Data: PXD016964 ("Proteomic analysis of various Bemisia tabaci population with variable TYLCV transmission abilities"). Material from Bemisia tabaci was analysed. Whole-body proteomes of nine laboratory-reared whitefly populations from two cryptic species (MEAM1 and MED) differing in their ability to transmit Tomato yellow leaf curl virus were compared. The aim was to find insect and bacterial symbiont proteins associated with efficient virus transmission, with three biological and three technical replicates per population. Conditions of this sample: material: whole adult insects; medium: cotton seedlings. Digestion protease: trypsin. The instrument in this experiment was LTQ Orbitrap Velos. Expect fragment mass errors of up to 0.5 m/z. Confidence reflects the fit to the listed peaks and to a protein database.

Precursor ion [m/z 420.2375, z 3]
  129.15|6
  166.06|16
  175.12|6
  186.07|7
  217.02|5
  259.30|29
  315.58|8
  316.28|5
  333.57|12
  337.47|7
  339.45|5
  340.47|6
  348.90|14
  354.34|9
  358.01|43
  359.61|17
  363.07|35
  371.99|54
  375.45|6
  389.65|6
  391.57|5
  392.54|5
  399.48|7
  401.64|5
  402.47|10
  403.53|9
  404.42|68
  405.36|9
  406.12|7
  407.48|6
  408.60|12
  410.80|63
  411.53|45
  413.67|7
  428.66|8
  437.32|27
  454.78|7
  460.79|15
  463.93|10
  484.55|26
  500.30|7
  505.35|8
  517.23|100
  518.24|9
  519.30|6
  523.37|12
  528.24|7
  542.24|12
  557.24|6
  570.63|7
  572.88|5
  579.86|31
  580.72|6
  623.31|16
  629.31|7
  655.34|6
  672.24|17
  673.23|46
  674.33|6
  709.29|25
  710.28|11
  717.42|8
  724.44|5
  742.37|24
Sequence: GKNLESIIAEGK, 0.99
Modifications: none; Chemical formula: C54H95N15O19; Error: -1.7 ppm; Share of listed intensity explained: 27%; Cleavages seen: 4 of 11; Protein: Large ribosomal subunit protein P2 (BEMITA_LOCUS4854, A0A9P0EZK1); Neutral mass: 1257.691 Da
Ions assigned:
y5++ 259.30
y6++ or b6++ 315.58
y7++ 359.61
b7++ 371.99
b9++ 463.93
y5+ 517.23
y5+ isotope 518.24
b5+ 542.24
b6+ 629.31
y7+ 717.42
b7+ 742.37